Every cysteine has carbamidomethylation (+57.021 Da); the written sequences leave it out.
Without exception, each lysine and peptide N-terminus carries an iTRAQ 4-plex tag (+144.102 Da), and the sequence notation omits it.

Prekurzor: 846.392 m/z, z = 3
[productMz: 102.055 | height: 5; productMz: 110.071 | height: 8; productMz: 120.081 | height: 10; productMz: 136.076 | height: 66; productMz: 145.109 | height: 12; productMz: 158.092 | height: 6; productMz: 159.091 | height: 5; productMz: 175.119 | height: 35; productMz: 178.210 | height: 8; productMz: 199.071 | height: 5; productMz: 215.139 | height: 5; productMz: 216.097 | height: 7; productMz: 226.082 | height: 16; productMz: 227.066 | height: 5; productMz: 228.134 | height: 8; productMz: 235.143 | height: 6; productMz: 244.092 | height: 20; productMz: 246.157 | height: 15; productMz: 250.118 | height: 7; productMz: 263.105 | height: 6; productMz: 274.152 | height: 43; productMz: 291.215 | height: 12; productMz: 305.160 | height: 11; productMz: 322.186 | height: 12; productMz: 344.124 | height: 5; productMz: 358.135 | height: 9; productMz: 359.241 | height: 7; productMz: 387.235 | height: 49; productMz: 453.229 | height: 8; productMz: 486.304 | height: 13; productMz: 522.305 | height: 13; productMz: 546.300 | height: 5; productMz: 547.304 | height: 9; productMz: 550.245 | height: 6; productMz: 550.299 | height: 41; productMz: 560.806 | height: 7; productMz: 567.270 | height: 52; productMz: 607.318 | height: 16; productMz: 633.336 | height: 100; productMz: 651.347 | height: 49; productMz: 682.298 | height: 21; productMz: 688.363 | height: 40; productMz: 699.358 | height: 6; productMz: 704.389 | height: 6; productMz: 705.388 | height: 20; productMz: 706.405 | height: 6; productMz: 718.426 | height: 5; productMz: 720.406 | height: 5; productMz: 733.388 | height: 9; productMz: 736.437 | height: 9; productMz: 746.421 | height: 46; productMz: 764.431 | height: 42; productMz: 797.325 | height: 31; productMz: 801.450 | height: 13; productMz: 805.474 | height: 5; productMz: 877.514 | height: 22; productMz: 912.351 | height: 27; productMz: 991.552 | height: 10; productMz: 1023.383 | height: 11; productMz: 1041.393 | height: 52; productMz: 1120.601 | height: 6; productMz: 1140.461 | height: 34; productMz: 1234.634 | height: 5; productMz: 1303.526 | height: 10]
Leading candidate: ELYTLLNENYVEDDDNMFR (99%)
Chemical formula: C108[13C]3H165N26[15N]O39S
Calculated mass: 2536.1550 Da
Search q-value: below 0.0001
Neutral mass: 2536.154 Da
What each peak is: 175.12 (y1) | 322.19 (y2) | 453.23 (y3) | 567.27 (y4) | 682.30 (y5) | 797.33 (y6) | 912.35 (y7) | 1041.39 (y8) | 1140.46 (y9) | 1303.53 (y10) | 274.15 (b1) | 387.24 (b2) | 550.30 (b3) | 651.35 (b4) | 764.43 (b5) | 877.51 (b6) | 991.55 (b7) | 1120.60 (b8) | 1234.63 (b9) | 158.09 (y1-NH3) | 305.16 (y2-NH3) | 550.25 (y4-NH3) | 1023.38 (y8-H2O) | 633.34 (b4-H2O) | 746.42 (b5-H2O) | 246.16 (a1) | 359.24 (a2) | 522.31 (a3) | 736.44 (a5) | 215.14 (internal TL) | 216.10 (internal NE-CO) | 226.08 (internal NE-H2O) | 228.13 (internal LN) | 244.09 (internal NE) | 358.14 (internal NEN) | 102.06 (imm. E) | 120.08 (imm. F) | 136.08 (imm. Y) | 145.11 (tag ion)

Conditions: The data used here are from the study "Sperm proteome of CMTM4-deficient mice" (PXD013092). This sample is of Mus musculus origin. Experimental condition: material: sperm; itraq mix: Cmtm4 knockout and wild type. Peptides were generated by digestion with trypsin. Acquisition was done on Q Exactive.